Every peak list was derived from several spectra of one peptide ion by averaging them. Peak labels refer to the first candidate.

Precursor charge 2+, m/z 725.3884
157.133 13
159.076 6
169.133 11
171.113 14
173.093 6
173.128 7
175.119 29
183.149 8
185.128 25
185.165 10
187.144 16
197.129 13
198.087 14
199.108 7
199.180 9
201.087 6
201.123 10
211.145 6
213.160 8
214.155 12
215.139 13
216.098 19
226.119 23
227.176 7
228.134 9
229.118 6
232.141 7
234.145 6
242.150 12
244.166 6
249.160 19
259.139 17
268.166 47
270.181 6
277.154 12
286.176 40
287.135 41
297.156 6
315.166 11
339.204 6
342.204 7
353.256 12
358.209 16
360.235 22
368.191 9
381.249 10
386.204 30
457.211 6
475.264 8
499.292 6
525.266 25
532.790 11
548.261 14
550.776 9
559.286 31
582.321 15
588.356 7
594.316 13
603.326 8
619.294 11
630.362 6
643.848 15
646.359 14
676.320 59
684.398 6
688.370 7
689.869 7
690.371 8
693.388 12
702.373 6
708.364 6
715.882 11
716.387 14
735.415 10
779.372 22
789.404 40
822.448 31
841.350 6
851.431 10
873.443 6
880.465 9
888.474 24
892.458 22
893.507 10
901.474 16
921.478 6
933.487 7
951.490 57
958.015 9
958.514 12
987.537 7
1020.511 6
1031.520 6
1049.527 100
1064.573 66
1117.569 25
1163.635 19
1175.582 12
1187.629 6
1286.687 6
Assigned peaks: y9 (1064.573), y8 (951.490), b4 (287.135), y7 (822.448), b5 (386.204), y1 (175.119), y3 (360.235), y10 (1163.635), b3 (216.098), a4 (259.139), a5 (358.209), y10²⁺ (582.321), b3-H2O (198.087), p-H2O²⁺ (716.387), y12²⁺ (646.359), int(SGAV) (315.166), y9²⁺ (532.790), y6 (735.415), int(GAV) (228.134), b5-H2O (368.191), y13²⁺ iso1 (690.371), y4 (475.264), y8-H2O (933.487), int(VIE) (342.204), y13²⁺ (689.869), y2 (232.141), b6 (499.292), b2 (159.076)
Candidates: {"ASGAVIESFLDKGR": 0.99}
Modifications: none | Molecular formula: C63H104N18O21 | Bonds covered: 12 of 13 | Order taken from the database: F9-L10

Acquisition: Species of origin: Escherichia coli. Which fragmentation method? HCD.